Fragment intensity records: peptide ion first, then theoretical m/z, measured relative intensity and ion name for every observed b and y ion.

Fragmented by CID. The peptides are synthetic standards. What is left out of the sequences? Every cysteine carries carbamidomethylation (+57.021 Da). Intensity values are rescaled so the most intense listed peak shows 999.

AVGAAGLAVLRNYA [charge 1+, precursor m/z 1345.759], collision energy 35
BEGIN PEAKS
427.2299 / 10 b6
523.2623 / 40 y4
540.3140 / 80 b7
611.3511 / 120 b8
636.3464 / 50 y5
710.4196 / 100 b9
735.4148 / 30 y6
806.4519 / 80 y7
823.5036 / 50 b10
919.5359 / 30 y8
976.5574 / 130 y9
979.6047 / 480 b11
1047.5946 / 130 y10
1093.6477 / 360 b12
1118.6317 / 100 y11
1175.6531 / 130 y12
1256.7109 / 679 b13
1274.7216 / 999 y13
END PEAKS

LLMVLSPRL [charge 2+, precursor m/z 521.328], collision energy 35
BEGIN PEAKS
227.1754 / 300 b2
358.2159 / 250 b3
385.2558 / 280 y3
408.2440 / 350 y7 2+
455.7808 / 80 b8 2+
457.2843 / 490 b4
464.7860 / 60 y8 2+
472.2878 / 999 y4
570.3683 / 529 b5
585.3719 / 989 y5
657.4004 / 150 b6
684.4403 / 430 y6
815.4808 / 629 y7
910.5543 / 10 b8
928.5648 / 10 y8
END PEAKS

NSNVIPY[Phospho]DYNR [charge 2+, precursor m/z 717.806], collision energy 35
BEGIN PEAKS
316.1252 / 40 b3
415.1936 / 250 b4
454.1709 / 10 y6 2+
510.7130 / 140 y7 2+
528.2776 / 320 b5
617.2686 / 20 y9 2+
625.3304 / 10 b6
660.7847 / 10 y10 2+
810.2818 / 10 y5
907.3346 / 999 y6
1020.4186 / 370 y7
1119.4871 / 30 y8
END PEAKS

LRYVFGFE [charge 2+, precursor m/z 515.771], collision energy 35
BEGIN PEAKS
148.0604 / 100 y1
270.1924 / 120 b2
295.1288 / 180 y2
352.1503 / 290 y3
368.7107 / 30 b6 2+
433.2558 / 50 b3
442.2449 / 440 b7 2+
459.2294 / 140 y7 2+
499.2187 / 500 y4
532.3242 / 599 b4
598.2871 / 20 y5
679.3926 / 569 b5
736.4141 / 270 b6
761.3505 / 170 y6
883.4825 / 999 b7
END PEAKS

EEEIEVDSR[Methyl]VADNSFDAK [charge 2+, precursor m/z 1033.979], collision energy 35
BEGIN PEAKS
333.1768 / 10 y3
388.1351 / 40 b3
480.2453 / 30 y4
501.2191 / 30 b4
567.2773 / 60 y5
612.3044 / 290 y11 2+
630.2617 / 30 b5
669.8179 / 40 y12 2+
681.3203 / 929 y6
693.8228 / 10 b12 2+
719.3521 / 60 y13 2+
729.3301 / 50 b6
783.8734 / 60 y14 2+
794.3603 / 30 b14 2+
796.3472 / 120 y7
840.4154 / 110 y15 2+
844.3571 / 80 b7
867.3843 / 90 y8
867.8945 / 20 b15 2+
904.9367 / 110 y16 2+
925.4080 / 40 b16 2+
960.9265 / 50 b17 2+
966.4527 / 100 y9
969.4580 / 200 y17 2+
1101.5059 / 90 b9
1136.5695 / 20 y10
1200.5742 / 110 b10
1223.6014 / 589 y11
1271.6113 / 170 b11
1338.6284 / 120 y12
1386.6383 / 999 b12
1437.6969 / 60 y13
1500.6813 / 80 b13
1566.7394 / 60 y14
1587.7133 / 50 b14
1734.7817 / 70 b15
1849.8086 / 450 b16
1920.8457 / 60 b17
END PEAKS

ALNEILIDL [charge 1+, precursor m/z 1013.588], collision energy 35
BEGIN PEAKS
428.2140 / 50 b4
541.2980 / 160 b5
586.3810 / 20 y5
654.3821 / 589 b6
715.4236 / 10 y6
767.4662 / 999 b7
829.4666 / 20 y7
882.4931 / 500 b8
END PEAKS

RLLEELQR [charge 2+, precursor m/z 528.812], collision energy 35
BEGIN PEAKS
175.1190 / 300 y1
270.1924 / 80 b2
303.1775 / 40 y2
321.1845 / 30 b5 2+
377.7265 / 10 b6 2+
383.2765 / 150 b3
416.2616 / 949 y3
441.7558 / 20 b7 2+
450.7611 / 20 y7 2+
512.3191 / 869 b4
545.3042 / 509 y4
641.3617 / 999 b5
674.3468 / 150 y5
754.4457 / 480 b6
787.4308 / 360 y6
882.5043 / 659 b7
900.5149 / 529 y7
END PEAKS

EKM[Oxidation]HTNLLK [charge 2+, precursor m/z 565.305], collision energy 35
BEGIN PEAKS
244.1656 / 30 y4 2+
258.1448 / 30 b2
260.1969 / 130 y2
322.1471 / 20 b5 2+
373.2809 / 10 y3
379.1685 / 10 b6 2+
405.1802 / 290 b3
435.7105 / 110 b7 2+
436.7366 / 10 y7 2+
487.3239 / 40 y4
492.2526 / 60 b8 2+
500.7841 / 50 y8 2+
542.2391 / 90 b4
588.3715 / 40 y5
643.2868 / 30 b5
725.4304 / 999 y6
757.3298 / 30 b6
870.4138 / 280 b7
872.4658 / 10 y7
983.4979 / 360 b8
1000.5608 / 50 y8
END PEAKS

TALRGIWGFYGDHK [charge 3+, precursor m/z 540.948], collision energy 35
BEGIN PEAKS
284.1717 / 222 y2
310.1454 / 222 y5 2+
383.6796 / 222 y6 2+
399.7347 / 111 b7 2+
412.1903 / 389 y7 2+
428.2454 / 333 b8 2+
442.2773 / 55 b4
456.2201 / 721 y4
499.2987 / 111 b5
501.7796 / 389 b9 2+
505.2299 / 389 y8 2+
583.3113 / 111 b10 2+
612.3828 / 611 b6
619.2834 / 999 y5
668.3333 / 111 y11 2+
669.3355 / 111 b12 2+
724.8753 / 555 y12 2+
737.8649 / 166 b13 2+
760.3939 / 166 y13 2+
766.3519 / 278 y6
798.4621 / 333 b7
823.3734 / 555 y7
855.4835 / 444 b8
1002.5519 / 278 b9
1009.4526 / 111 y8
END PEAKS

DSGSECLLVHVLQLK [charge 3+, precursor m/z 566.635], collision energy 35
BEGIN PEAKS
203.0663 / 50 b2
260.0877 / 10 b3
347.1198 / 50 b4
369.2371 / 40 y6 2+
418.7713 / 60 y7 2+
475.3133 / 100 y8 2+
476.1623 / 40 b5
501.3395 / 40 y4
531.8553 / 70 y9 2+
549.7479 / 80 b10 2+
599.2820 / 30 b11 2+
600.4079 / 30 y5
611.8707 / 230 y10 2+
676.3920 / 320 y11 2+
719.9080 / 220 y12 2+
737.4669 / 20 y6
748.4187 / 999 y13 2+
749.2770 / 140 b7
791.9347 / 20 y14 2+
END PEAKS